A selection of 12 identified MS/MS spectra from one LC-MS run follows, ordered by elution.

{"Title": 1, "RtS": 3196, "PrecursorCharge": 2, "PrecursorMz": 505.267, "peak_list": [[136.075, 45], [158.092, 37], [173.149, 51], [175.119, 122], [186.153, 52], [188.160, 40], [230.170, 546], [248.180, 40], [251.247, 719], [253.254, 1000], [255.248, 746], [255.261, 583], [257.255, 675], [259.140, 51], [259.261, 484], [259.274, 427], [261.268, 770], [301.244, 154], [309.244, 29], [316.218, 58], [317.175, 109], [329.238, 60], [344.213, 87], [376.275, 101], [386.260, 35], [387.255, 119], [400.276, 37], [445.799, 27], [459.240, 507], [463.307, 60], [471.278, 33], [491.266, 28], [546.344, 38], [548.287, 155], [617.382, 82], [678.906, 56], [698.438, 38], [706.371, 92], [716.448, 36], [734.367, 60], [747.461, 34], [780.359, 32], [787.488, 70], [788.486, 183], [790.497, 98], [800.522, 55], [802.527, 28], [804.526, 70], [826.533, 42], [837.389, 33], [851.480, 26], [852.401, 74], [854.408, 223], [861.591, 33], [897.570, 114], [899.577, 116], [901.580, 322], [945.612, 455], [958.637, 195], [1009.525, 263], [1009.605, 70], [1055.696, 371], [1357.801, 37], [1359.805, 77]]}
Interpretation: [TMT6plex]-SSSGWTR, strong, 90%
Theoretical neutral mass: 1008.5191 Da | From protein: Uncharacterized protein (MGAL_10B058600, A0A8B6F3H4) | Position in protein: 1769-1775 | Organism: Mytilus galloprovincialis
Assignments:
158.092	y1-NH3
175.119	y1
230.170	whole tag
259.140	y2-NH3
491.266	b3
548.287	b4
706.371	a5
734.367	b5
1009.525	precursor

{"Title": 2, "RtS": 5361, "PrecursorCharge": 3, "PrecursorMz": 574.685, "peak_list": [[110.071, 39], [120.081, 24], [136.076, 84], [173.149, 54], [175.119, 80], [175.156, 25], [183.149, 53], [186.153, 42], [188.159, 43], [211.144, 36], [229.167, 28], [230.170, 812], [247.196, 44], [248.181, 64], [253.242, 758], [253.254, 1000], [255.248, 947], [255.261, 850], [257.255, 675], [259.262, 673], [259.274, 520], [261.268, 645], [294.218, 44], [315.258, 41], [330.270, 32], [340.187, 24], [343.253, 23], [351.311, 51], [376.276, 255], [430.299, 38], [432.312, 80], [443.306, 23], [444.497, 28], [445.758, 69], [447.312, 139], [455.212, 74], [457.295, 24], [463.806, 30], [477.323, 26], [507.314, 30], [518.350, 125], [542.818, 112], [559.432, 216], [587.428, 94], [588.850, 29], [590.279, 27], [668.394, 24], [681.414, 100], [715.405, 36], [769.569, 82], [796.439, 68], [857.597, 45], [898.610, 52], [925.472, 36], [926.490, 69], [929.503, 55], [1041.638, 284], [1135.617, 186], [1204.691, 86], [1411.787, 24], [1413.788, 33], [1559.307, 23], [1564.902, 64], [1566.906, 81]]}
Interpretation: [TMT6plex]-K[TMT6plex]PLEDYAAK[TMT6plex], very strong, 99%
Theoretical neutral mass: 1721.0332 Da | From protein: Polypeptide N-acetylgalactosaminyltransferase (MGAL_10B061342, A0A8B6GCE3) | Position in protein: 250-258 | Organism: Mytilus galloprovincialis
Assignments:
136.076	Y immonium
230.170	whole tag
294.218	b1²⁺
376.276	y1
447.312	y2
463.806	b4²⁺
518.350	y3
559.432	a1
587.428	b1
681.414	y4
769.569	a3
796.439	y5
1041.638	b5
1135.617	y8
1204.691	b6

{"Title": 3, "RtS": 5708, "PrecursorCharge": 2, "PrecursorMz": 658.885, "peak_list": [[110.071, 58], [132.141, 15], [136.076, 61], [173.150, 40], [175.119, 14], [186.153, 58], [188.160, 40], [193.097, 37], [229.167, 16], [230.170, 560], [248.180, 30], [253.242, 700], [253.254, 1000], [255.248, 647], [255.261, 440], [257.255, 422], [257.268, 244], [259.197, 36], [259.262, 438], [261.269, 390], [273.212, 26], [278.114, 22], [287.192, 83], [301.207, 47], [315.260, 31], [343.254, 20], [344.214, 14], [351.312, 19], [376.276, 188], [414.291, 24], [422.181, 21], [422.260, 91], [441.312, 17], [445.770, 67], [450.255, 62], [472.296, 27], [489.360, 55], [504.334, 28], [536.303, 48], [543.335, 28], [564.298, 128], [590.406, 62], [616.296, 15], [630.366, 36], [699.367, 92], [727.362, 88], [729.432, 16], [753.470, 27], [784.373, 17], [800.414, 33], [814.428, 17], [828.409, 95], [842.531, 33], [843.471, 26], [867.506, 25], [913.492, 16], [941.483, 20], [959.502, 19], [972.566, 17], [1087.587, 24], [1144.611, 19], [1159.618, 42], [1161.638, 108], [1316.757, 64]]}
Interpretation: [TMT6plex]-GYNYTLK[TMT6plex], strong, 90%
Theoretical neutral mass: 1315.7542 Da | From protein: FLYWCH-type domain-containing protein (MGAL_10B030979, A0A8B6FBJ1) | Position in protein: 56-62 | Organism: Mytilus galloprovincialis
Assignments:
136.076	Y immonium
230.170	whole tag
259.197	a1
287.192	b1
376.276	y1
422.260	a2
450.255	b2
489.360	y2
536.303	a3
564.298	b3
590.406	y3
699.367	a4
727.362	b4
753.470	y4
800.414	a5
828.409	b5
867.506	y5
1316.757	precursor

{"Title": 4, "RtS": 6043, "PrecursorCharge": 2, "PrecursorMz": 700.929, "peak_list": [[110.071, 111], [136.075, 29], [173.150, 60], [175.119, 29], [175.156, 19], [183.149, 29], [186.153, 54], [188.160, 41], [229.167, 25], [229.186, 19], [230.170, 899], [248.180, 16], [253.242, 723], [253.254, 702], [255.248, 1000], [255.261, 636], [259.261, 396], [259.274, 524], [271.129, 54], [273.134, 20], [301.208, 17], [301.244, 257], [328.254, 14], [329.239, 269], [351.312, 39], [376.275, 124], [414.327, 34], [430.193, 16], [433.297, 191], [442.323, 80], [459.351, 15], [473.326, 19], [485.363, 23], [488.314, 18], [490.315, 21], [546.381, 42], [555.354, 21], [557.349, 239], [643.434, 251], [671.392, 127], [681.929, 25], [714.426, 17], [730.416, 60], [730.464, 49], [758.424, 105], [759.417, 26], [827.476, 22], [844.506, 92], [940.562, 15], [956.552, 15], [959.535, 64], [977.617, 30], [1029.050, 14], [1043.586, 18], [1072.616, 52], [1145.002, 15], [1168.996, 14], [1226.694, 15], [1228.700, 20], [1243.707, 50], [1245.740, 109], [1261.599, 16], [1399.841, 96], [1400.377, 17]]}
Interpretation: [TMT6plex]-VIDNSPIGK[TMT6plex], very strong, 99%
Theoretical neutral mass: 1399.8441 Da | From protein: Large ribosomal subunit protein uL14m (MGAL_10B001721, A0A8B6GAW6) | Position in protein: 16-24 | Organism: Mytilus galloprovincialis
Assignments:
230.170	whole tag
301.244	a1
329.239	b1
376.275	y1
414.327	a2
430.193	int(IDNS)
433.297	y2
442.323	b2
546.381	y3
557.349	b3
643.434	y4
671.392	b4
730.464	y5
758.424	b5
827.476	y6-NH3
844.506	y6
959.535	y7
1072.616	y8

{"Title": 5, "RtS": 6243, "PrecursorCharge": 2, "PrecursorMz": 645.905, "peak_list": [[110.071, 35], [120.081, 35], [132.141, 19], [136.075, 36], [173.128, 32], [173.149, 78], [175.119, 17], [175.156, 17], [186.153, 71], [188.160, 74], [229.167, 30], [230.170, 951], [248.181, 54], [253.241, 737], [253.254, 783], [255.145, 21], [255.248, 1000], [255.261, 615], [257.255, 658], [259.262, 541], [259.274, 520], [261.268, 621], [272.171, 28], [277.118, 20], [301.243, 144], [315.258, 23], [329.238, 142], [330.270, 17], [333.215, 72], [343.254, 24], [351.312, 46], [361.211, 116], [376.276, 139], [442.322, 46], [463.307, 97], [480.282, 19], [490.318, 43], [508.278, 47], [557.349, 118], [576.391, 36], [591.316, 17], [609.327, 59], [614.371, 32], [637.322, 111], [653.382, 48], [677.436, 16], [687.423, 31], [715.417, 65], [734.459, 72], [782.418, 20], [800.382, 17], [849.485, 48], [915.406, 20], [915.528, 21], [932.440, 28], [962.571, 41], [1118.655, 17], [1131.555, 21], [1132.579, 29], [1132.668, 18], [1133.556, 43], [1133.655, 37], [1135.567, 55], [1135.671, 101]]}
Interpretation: [TMT6plex]-VLDGTISK[TMT6plex], strong, 90%
Theoretical neutral mass: 1289.7960 Da | From protein: methylcrotonoyl-CoA carboxylase (MGAL_10B022238, A0A8B6E8N3) | Position in protein: 53-60 | Organism: Mytilus galloprovincialis
Assignments:
230.170	whole tag
301.243	a1
329.238	b1
376.276	y1
442.322	b2
463.307	y2
557.349	b3
576.391	y3
614.371	b4
677.436	y4
687.423	a5
715.417	b5
734.459	y5
849.485	y6
915.528	b7
962.571	y7

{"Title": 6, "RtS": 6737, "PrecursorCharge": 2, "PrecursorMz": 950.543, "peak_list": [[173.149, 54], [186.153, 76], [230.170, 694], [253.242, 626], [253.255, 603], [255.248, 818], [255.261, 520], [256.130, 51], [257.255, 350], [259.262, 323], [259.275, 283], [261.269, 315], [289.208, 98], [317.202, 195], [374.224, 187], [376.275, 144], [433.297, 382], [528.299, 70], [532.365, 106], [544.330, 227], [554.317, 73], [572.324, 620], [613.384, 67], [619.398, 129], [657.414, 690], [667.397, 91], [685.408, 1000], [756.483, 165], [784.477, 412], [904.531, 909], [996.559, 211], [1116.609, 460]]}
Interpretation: [TMT6plex]-SGPTLVPDPSTSVGK[TMT6plex], very strong, 99%
Theoretical neutral mass: 1899.0719 Da
Assignments:
230.170	whole tag
256.130	int(GPT)
289.208	a1
317.202	b1
374.224	b2
376.275	y1
433.297	y2
532.365	y3
544.330	a4
554.317	b4-H2O
572.324	b4
619.398	y4
657.414	a5
667.397	b5-H2O
685.408	b5
756.483	a6
784.477	b6
904.531	y7
996.559	b8
1116.609	y9

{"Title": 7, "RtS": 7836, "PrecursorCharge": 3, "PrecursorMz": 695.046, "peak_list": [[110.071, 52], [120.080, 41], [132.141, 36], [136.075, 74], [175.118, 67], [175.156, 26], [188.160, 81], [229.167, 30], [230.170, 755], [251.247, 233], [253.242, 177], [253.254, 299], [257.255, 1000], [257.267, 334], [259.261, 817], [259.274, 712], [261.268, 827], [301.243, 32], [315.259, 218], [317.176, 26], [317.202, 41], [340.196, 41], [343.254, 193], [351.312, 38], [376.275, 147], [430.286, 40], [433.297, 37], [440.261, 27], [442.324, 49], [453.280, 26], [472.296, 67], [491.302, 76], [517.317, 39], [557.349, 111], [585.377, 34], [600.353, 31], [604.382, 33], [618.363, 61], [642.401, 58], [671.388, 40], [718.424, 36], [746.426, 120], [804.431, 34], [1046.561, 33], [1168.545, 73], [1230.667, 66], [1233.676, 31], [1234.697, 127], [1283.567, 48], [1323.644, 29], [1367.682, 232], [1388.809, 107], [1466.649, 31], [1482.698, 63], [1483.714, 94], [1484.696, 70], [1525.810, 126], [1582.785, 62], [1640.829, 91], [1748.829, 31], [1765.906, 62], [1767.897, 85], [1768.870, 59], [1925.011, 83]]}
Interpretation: [TMT6plex]-SLSTQPTSLGDYIDK[TMT6plex], strong, 90%
Theoretical neutral mass: 2082.1250 Da | From protein: MRH domain-containing protein (MGAL_10B020092, A0A8B6GV17) | Position in protein: 524-538 | Organism: Mytilus galloprovincialis
Assignments:
136.075	Y immonium
230.170	whole tag
317.202	b1
376.275	y1
430.286	b2
491.302	y2
517.317	b3
600.353	b4-H2O
604.382	y3
618.363	b4
718.424	a5
746.426	b5

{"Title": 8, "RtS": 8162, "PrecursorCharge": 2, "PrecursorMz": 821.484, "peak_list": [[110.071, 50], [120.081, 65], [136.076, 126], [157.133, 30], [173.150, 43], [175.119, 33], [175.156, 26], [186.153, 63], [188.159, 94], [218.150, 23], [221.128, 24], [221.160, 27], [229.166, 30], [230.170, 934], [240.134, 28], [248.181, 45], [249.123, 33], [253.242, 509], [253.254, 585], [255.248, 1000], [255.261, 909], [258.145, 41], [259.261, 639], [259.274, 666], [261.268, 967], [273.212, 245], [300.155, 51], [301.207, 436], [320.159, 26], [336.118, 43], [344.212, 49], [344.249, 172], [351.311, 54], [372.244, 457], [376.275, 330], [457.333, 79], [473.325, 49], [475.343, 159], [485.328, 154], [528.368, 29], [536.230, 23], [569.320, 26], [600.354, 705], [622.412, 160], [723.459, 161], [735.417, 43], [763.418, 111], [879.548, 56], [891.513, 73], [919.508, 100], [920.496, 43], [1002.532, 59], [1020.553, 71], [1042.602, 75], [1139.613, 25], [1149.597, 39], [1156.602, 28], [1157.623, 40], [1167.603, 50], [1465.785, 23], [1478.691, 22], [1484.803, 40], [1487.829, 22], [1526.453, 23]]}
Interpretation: [TMT6plex]-AAIDYGVTFVK[TMT6plex], very strong, 99%
Theoretical neutral mass: 1640.9543 Da | From protein: Thioredoxin domain-containing protein 5 (MGAL_10B041593, A0A8B6BT38) | Position in protein: 291-301 | Organism: Mytilus galloprovincialis
Assignments:
120.081	F immonium
136.076	Y immonium
230.170	whole tag
240.134	int(GVT-H2O)
258.145	int(GVT)
273.212	a1
300.155	int(AID)
301.207	b1
320.159	int(YGV)
336.118	int(DYG)
344.249	a2
372.244	b2
376.275	y1
457.333	a3
475.343	y2
485.328	b3
600.354	b4
622.412	y3
723.459	y4
763.418	b5
879.548	y6
891.513	a7
919.508	b7
1020.553	b8

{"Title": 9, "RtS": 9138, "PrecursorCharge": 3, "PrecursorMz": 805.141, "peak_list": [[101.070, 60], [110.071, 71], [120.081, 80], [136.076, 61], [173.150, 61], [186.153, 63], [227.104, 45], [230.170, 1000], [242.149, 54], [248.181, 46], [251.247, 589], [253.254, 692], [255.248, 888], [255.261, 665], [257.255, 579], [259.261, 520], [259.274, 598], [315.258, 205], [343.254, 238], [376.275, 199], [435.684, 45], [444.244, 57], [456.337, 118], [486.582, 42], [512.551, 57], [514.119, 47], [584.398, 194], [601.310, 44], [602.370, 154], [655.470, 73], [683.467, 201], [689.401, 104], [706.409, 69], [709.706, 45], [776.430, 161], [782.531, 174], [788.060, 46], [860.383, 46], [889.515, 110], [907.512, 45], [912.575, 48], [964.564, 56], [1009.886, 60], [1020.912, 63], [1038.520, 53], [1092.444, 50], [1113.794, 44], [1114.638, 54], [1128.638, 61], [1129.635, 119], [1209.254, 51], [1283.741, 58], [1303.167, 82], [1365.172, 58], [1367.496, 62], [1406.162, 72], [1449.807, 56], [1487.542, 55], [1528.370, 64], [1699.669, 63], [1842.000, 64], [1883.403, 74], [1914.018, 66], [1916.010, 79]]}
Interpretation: [TMT6plex]-ILQVVERDTQLISSPEK[TMT6plex], very strong, 99%
Theoretical neutral mass: 2412.3994 Da | From protein: Vitellogenin (MGAL_10B083961, A0A8B6F3S5) | Position in protein: 1839-1855 | Organism: Mytilus galloprovincialis
Assignments:
101.070	Q immonium
230.170	whole tag
315.258	a1
343.254	b1
376.275	y1
456.337	b2
584.398	b3
602.370	y3
655.470	a4
683.467	b4
689.401	y4
706.409	b10²⁺
776.430	y5
782.531	b5
889.515	y6
1283.741	b9

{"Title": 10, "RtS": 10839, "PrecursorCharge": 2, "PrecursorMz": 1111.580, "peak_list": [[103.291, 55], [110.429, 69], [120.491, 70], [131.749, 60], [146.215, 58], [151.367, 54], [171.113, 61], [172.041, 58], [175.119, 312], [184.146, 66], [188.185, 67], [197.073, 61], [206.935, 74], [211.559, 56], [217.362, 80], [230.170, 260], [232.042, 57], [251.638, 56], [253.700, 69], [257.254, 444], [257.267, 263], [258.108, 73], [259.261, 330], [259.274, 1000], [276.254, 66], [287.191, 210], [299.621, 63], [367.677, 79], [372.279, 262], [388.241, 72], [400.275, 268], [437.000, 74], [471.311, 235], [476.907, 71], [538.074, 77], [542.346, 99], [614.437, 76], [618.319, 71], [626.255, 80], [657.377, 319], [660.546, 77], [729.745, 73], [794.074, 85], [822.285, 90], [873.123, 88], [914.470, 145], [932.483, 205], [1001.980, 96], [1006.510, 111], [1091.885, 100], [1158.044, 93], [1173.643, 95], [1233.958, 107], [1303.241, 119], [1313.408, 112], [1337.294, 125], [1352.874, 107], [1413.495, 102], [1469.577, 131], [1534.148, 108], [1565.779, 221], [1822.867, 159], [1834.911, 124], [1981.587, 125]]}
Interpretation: [TMT6plex]-GLAADSSTISAVMELTVGDR, strong, 90%
Theoretical neutral mass: 2221.1463 Da | From protein: C1q domain-containing protein (MGAL_10B045664, A0A8B6FSL1) | Position in protein: 128-147 | Organism: Mytilus galloprovincialis
Assignments:
175.119	y1
230.170	whole tag
258.108	int(AAD)
287.191	b1
372.279	a2
400.275	b2
471.311	b3
542.346	b4
657.377	b5
914.470	b8-H2O
932.483	b8
1565.779	y15
1822.867	y18

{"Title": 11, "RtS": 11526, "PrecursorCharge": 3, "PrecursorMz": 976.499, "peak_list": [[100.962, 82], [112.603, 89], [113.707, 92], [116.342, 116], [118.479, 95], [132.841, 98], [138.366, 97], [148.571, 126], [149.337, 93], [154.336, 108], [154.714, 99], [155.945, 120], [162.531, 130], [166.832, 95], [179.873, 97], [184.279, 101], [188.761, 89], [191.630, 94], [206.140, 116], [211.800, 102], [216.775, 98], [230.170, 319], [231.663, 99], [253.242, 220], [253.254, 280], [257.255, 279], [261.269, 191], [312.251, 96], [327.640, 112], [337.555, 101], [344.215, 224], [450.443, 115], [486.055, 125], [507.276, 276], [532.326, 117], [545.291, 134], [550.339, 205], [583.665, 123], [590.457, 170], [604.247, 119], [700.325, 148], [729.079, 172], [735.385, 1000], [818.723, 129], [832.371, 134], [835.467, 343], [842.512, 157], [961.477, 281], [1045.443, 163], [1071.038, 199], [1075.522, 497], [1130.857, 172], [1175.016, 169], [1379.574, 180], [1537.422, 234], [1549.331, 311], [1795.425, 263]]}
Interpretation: [TMT6plex]-NYIDPENIFGNDNLMIGDLSSK[TMT6plex], strong, 90%
Theoretical neutral mass: 2926.4788 Da | From protein: Alkylglycerone-phosphate synthase (MGAL_10B028680, A0A8B6D7H3) | Position in protein: 604-625 | Organism: Mytilus galloprovincialis
Assignments:
230.170	whole tag
344.215	b1
507.276	b2
532.326	y3-H2O
550.339	y3
735.385	b4
835.467	y6
961.477	b6
1075.522	b7

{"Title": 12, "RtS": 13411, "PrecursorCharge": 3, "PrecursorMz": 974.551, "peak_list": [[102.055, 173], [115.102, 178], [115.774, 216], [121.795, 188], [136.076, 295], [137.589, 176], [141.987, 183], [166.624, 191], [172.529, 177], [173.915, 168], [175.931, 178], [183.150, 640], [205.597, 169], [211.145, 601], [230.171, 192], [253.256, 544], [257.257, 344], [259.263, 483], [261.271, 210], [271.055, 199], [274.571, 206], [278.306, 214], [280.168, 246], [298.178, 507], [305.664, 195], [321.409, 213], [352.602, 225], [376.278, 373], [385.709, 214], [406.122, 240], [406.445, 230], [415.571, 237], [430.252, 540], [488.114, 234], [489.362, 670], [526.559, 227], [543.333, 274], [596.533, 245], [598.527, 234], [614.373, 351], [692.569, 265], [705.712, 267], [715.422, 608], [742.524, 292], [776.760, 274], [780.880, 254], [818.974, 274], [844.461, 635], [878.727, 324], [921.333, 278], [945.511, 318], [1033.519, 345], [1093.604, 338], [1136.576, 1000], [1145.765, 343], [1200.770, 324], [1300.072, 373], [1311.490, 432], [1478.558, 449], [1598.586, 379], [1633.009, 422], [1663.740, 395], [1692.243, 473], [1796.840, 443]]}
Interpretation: [TMT6plex]-AELATEEYLPISPIMEGFVILK[TMT6plex], strong, 90%
Theoretical neutral mass: 2920.6277 Da | From protein: 26S proteasome non-ATPase regulatory subunit 2 (MGAL_10B074769, A0A8B6HPY9) | Position in protein: 873-894 | Organism: Mytilus galloprovincialis
Assignments:
102.055	E immonium
136.076	Y immonium
230.171	whole tag
280.168	int(PIS-H2O)
298.178	int(PIS)
376.278	y1
430.252	b2
489.362	y2
543.333	b3
614.373	b4
715.422	b5
844.461	b6
1136.576	b8

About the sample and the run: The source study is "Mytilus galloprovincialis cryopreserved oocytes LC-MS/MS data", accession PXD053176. Organism(s): Mytilus galloprovincialis. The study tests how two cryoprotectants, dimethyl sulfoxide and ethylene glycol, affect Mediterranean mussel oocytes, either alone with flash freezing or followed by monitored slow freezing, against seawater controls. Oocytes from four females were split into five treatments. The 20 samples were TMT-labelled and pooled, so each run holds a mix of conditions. The sample was digested using trypsin. Mass spectrometer: LTQ Orbitrap Elite.